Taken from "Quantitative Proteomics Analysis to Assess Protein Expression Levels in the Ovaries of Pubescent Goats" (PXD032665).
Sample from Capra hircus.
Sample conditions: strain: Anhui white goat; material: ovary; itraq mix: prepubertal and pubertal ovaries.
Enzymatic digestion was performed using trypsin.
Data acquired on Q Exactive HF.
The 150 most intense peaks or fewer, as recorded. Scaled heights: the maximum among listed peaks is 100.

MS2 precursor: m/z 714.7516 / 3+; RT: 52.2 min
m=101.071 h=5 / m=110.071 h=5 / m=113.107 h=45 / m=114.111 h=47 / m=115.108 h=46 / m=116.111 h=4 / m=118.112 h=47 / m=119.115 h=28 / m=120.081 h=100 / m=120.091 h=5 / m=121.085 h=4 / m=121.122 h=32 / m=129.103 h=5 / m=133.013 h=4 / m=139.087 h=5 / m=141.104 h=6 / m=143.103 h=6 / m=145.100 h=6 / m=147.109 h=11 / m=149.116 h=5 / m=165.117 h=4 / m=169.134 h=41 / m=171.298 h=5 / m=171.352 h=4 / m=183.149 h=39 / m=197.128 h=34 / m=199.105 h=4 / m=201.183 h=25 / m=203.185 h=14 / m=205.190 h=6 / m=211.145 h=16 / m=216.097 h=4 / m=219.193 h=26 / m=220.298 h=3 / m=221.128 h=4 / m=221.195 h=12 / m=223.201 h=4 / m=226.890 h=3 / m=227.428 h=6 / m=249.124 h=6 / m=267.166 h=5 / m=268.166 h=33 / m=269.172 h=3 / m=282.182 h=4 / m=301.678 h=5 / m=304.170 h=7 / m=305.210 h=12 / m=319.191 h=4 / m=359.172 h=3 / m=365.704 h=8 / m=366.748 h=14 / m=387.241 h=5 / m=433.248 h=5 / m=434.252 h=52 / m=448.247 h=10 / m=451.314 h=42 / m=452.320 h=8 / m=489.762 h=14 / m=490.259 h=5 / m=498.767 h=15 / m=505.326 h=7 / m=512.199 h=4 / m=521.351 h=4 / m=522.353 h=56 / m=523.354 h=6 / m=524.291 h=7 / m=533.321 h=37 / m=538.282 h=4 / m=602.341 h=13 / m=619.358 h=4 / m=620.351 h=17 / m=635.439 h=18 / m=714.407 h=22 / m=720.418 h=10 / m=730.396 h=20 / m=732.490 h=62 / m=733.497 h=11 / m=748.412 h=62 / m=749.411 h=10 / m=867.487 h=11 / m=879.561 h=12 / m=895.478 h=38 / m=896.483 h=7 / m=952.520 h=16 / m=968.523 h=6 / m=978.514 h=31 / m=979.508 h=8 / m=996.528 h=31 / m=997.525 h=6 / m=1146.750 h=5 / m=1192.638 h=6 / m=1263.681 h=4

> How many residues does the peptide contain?
The peptide has 14 residues.

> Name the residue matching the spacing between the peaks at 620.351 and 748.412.
Measured gap 128.061 versus residue mass 128.059: a match to glutamine (Q).

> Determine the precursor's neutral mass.
2141.233 Da, where the mass equals 3 times (m/z − 1.00728).

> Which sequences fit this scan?
[+304.2054]-EVSQFTPVAFPIAK[+304.2054] (0.99)

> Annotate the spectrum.
101.071 is imm Q | 113.107 is reporter | 114.111 is reporter | 115.108 is reporter | 116.111 is reporter | 118.112 is reporter | 119.115 is reporter | 121.122 is reporter | 169.134 is int(PV-CO) | 183.149 is int(PI-CO) | 197.128 is int(PV) | 199.105 is int(TP) | 211.145 is int(PI) | 216.097 is int(SQ) | 221.128 is int(FT-CO) | 249.124 is int(FT) | 268.166 is int(PVA) | 305.210 is intact tag | 366.748 is y4²⁺ | 434.252 is b1 | 451.314 is y1 | 452.320 is y1+i | 505.326 is a2 | 522.353 is y2 | 523.354 is y2+i | 533.321 is b2 | 602.341 is b3-H2O | 620.351 is b3 | 635.439 is y3 | 720.418 is a4 | 730.396 is b4-H2O | 732.490 is y4 | 733.497 is y4+i | 748.412 is b4 | 749.411 is b4+i | 867.487 is a5 | 879.561 is y5 | 895.478 is b5 | 896.483 is b5+i | 978.514 is b6-H2O | 996.528 is b6 | 997.525 is b6+i | 1192.638 is b8 | 1263.681 is b9

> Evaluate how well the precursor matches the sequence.
Since the calculated m/z is 714.7521, the error works out to -0.8 ppm.

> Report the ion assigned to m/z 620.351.
The signal at m/z 620.351 is annotated b3: the first 3 residues (EVS), charge 1+.

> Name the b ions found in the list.
b1, b2, b3, b4, b5, b6, b8 and b9.

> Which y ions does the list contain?
y1, y2, y3, y4 and y5.